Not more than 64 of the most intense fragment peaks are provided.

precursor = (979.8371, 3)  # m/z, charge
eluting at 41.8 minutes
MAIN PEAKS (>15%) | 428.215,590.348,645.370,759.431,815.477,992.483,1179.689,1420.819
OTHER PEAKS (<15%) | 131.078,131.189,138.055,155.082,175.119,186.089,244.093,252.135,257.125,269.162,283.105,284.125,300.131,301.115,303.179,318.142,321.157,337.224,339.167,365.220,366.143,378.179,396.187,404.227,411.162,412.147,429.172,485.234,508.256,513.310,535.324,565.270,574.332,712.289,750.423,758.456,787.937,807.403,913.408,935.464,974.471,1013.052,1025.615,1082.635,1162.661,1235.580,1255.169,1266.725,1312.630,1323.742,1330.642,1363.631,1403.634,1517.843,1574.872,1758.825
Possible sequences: unknown

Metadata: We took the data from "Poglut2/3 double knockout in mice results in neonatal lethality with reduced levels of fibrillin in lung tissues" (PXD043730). Species of origin: Mus musculus. Digest: trypsin. MS instrument: Q Exactive | fragmentation: HCD.